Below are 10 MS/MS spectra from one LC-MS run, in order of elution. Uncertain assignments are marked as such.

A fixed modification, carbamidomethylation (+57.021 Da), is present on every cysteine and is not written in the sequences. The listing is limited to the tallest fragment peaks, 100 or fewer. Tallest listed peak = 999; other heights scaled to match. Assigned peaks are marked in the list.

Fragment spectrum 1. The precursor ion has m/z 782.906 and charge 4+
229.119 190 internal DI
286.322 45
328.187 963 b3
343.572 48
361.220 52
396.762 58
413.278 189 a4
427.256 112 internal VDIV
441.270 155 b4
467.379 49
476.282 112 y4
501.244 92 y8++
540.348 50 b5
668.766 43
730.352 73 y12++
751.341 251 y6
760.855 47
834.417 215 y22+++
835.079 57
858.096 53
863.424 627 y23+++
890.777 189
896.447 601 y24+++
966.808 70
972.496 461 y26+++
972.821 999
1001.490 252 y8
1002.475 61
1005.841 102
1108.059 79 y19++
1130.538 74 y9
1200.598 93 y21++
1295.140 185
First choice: IVDIVSTGQTLKENGLVETEHICDITSR picked at isotope +1 0.90

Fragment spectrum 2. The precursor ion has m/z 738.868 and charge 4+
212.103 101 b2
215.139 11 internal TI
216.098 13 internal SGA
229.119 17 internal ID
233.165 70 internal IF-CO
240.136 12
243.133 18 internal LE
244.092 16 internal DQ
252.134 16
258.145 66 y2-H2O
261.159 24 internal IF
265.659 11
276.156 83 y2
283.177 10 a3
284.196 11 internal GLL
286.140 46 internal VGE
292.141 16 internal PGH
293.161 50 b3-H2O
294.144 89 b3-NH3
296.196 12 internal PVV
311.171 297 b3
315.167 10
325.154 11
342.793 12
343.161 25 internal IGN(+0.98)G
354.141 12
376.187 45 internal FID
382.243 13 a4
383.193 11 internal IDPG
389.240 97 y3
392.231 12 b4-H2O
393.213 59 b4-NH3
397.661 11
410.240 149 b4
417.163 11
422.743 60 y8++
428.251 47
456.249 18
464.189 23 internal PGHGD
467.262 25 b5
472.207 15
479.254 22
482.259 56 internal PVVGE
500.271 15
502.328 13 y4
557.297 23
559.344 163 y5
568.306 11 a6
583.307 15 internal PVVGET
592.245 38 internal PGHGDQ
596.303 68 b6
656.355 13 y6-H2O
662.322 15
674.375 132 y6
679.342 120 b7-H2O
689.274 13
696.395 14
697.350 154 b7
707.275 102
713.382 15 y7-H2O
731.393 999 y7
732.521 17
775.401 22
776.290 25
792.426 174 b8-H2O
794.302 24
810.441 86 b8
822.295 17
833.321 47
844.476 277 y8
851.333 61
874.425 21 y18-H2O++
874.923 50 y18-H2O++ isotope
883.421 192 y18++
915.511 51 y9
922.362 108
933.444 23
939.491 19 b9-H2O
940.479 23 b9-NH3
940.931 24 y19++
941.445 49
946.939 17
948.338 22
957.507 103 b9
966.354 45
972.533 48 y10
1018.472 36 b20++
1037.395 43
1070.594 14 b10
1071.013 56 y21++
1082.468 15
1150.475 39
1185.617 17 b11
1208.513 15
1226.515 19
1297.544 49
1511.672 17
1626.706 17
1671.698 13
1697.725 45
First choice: NPVVGETIFIDPGHGDQDSGAIGN(+0.98)GLLEK picked at isotope +2 0.90

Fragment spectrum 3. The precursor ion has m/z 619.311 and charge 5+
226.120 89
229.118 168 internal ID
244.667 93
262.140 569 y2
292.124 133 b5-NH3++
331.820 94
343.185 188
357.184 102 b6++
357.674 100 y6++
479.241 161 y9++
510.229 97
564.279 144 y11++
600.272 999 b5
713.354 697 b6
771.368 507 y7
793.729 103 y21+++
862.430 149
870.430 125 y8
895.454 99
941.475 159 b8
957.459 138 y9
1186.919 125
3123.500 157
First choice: GREQEIIDIFDKYDLEAVSVGHVTDDK picked at isotope +1 0.90

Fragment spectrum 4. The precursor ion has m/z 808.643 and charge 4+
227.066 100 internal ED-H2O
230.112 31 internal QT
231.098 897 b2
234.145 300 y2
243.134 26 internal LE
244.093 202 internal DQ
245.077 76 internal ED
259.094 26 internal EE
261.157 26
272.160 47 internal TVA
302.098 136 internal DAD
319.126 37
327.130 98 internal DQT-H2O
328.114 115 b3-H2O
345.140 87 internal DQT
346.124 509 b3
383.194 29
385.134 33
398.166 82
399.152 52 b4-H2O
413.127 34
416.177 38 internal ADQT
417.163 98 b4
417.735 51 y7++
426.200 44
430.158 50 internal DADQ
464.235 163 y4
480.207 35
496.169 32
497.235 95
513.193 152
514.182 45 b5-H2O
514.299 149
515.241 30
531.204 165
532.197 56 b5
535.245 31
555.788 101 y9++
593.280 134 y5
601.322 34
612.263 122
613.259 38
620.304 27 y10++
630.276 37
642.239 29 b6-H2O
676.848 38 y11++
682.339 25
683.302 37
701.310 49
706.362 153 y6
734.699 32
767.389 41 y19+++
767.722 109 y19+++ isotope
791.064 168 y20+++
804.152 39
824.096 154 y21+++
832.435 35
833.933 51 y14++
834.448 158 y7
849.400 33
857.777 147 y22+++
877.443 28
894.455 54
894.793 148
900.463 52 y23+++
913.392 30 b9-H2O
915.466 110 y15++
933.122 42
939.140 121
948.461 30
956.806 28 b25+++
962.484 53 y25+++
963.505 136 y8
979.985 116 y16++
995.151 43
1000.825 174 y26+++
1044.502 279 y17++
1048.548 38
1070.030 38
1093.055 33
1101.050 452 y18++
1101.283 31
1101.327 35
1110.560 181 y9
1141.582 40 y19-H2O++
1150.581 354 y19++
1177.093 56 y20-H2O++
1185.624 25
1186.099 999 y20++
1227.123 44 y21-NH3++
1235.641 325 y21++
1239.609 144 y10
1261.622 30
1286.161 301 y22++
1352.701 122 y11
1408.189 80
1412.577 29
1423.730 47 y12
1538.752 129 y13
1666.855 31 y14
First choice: TEDADQTVAVLEEYKDALEFEKIETESK picked at isotope +1 0.99

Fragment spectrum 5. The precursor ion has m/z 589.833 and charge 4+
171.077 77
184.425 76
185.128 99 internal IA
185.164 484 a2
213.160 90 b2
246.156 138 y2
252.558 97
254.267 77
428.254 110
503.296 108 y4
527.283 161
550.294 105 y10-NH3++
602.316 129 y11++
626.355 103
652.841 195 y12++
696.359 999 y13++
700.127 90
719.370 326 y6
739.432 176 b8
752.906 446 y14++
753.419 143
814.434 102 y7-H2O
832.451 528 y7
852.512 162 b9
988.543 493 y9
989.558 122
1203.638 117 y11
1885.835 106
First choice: VLN(+0.98)GLGIAIISTSQGVLTDKEAR 0.90

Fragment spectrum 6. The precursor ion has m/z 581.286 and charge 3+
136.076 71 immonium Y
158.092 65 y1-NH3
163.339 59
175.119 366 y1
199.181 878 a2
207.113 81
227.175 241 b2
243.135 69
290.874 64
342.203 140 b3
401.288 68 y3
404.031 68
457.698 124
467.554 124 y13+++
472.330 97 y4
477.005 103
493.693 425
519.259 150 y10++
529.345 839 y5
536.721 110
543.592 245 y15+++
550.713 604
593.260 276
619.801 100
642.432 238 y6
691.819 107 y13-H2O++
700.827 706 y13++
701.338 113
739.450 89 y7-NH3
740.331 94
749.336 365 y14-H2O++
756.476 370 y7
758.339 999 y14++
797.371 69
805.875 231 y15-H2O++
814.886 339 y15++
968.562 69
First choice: LLDYAEAGDNIGALLR, carrying a calcium ion in place of two protons (+37.947 Da) at an undetermined site 0.90

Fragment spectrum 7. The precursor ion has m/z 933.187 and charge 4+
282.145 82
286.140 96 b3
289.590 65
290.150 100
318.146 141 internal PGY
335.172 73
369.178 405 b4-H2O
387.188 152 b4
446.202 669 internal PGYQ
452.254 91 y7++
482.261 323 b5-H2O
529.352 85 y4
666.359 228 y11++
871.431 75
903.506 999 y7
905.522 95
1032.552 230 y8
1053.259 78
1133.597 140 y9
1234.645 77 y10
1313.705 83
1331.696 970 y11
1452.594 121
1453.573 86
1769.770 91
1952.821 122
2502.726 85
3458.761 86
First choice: DVATIEGEFSYDHEMNLPGYQPTTEPNYLQIR picked at isotope +2 0.75; else DVATIEGEFSYDHEMN(+0.98)LPGYQPTTEPNYLQIR picked at isotope +1 0.10

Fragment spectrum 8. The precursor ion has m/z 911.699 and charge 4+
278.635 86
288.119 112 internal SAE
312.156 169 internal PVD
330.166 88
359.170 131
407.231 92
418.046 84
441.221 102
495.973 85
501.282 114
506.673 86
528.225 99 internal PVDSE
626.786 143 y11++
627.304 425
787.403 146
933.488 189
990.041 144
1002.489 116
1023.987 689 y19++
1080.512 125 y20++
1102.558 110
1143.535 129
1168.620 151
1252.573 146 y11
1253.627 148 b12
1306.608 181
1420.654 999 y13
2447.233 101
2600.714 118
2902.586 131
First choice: ISPMVTWGINPGMVLPVDSEVPAPESFSAEDDKK picked at isotope +1 0.60

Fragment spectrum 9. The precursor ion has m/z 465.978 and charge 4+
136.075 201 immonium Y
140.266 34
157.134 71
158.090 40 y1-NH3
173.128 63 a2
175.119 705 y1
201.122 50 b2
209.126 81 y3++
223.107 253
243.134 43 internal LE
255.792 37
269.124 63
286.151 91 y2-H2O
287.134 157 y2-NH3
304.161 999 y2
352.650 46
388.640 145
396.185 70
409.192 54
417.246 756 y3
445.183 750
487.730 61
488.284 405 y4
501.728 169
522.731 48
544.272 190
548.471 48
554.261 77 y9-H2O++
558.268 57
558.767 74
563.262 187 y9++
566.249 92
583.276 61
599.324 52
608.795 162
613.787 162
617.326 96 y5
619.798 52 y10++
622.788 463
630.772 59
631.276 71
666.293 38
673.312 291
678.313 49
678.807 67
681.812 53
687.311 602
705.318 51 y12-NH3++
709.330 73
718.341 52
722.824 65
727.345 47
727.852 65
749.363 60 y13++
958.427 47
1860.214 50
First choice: LSYATSLDLLEEAIER plus a calcium ion in place of two protons (+37.947 Da), site not determined 0.90

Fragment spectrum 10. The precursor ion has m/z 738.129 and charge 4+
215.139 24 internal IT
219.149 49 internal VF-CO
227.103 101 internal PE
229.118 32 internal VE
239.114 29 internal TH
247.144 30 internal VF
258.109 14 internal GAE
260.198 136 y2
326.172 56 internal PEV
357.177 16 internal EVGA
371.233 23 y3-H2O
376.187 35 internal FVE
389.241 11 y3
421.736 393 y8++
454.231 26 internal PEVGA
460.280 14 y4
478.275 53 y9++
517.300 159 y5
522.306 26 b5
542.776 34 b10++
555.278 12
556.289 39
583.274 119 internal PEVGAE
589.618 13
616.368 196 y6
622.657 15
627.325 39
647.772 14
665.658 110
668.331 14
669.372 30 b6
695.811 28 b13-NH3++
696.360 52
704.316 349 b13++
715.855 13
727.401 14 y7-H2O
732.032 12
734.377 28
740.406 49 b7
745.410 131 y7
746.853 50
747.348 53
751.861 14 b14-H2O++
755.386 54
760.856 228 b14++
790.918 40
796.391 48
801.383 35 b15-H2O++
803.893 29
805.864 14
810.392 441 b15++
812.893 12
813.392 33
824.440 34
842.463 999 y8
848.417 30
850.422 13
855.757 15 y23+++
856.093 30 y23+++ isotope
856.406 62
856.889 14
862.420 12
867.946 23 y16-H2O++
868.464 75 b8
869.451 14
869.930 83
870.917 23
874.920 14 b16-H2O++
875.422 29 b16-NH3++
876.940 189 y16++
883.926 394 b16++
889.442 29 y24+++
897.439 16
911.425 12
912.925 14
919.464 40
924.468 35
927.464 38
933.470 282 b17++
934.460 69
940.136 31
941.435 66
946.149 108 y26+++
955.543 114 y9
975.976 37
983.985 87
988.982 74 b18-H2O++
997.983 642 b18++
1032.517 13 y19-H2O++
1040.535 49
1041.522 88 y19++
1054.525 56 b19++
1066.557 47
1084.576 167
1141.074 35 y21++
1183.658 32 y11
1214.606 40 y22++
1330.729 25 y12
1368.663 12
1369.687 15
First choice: IGITHFAQSELGDIVFVELPEVGAEIK with a calcium ion in place of two protons (+37.947 Da); the site is not settled 0.90

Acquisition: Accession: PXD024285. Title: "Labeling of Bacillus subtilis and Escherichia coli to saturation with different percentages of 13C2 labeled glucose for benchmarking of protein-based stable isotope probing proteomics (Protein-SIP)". Species listed for the study: Escherichia coli and Bacillus subtilis subsp. subtilis 6051-HGW. Sample conditions: strain: ATCC 6051; material: cells; medium: Bacillus minimal medium with glucose; treatment: glucose-2-13C labeling; dose: 0% 13C2 glucose (natural abundance). Digestion: trypsin. Data were collected with HCD fragmentation on Q Exactive Plus.